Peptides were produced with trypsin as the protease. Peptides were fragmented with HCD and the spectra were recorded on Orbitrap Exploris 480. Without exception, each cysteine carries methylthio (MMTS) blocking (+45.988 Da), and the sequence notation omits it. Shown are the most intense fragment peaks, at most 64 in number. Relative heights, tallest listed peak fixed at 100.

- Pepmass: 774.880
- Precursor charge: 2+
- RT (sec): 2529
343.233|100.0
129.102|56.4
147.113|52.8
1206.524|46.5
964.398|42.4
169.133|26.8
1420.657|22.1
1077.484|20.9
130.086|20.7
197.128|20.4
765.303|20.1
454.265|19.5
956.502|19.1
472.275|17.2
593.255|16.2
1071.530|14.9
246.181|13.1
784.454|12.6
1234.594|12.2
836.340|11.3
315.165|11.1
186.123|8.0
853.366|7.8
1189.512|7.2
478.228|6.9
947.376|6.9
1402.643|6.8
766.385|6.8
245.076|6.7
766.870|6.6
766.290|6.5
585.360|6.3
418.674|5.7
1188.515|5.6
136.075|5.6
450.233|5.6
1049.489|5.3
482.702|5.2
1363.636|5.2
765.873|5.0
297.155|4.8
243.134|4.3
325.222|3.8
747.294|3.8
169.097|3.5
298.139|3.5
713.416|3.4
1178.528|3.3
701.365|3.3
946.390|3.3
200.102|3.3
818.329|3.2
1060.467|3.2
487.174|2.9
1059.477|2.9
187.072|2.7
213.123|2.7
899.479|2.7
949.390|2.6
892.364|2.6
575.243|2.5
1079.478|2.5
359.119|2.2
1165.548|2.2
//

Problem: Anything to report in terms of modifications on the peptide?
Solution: No, none to report.

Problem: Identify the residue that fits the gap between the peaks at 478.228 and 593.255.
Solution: Observed difference: 115.027. Matching residue: aspartate (D). Residue mass: 115.027.

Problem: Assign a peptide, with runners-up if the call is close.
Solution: KGEYDGDAQIEPVK
P(correct): 99%

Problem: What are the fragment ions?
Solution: y1-H2O+ 129.10; y1-NH3+ 130.09; imm. Y 136.08; y1+ 147.11; b2-NH3+ 169.10; int. PV-CO 169.13; b2+ 186.12; int. GE 187.07; int. PV 197.13; int. AQ 200.10; int. IE 243.13; y2+ 246.18; b3-H2O+ 297.16; b3-NH3+ 298.14; b3+ 315.17; y3-H2O+ 325.22; y3+ 343.23; int. DGDA 359.12; b8++ 418.67; a4+ 450.23; y4-H2O+ 454.27; y4+ 472.28; b4+ 478.23; b9++ 482.70; b5-H2O+ 575.24; y5+ 585.36; b5+ 593.26; y6+ 713.42; b7-H2O+ 747.29; b7+ 765.30; p-H2O++ 765.87; y7+ 784.45; b8-H2O+ 818.33; b8+ 836.34; y8+ 899.48; b9-H2O+ 946.39; b9-NH3+ 947.38; y9+ 956.50; b9+ 964.40; a10+ 1049.49; b10-H2O+ 1059.48; y10+ 1071.53; b10+ 1077.48; a11+ 1178.53; b11-H2O+ 1188.52; b11-H2O+ isotope 1189.51; b11+ 1206.52; y11+ 1234.59; y12+ 1363.64; b13+ 1402.64; y13+ 1420.66

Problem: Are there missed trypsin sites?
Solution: Missed cleavage count: 1; located after K1.

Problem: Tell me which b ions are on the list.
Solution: b2, b3, b4, b5, b7, b8, b9, b10, b11 and b13.

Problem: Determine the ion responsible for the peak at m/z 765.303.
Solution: That's b7+ at m/z 765.303, in other words the first 7 residues (KGEYDGD), charge 1+.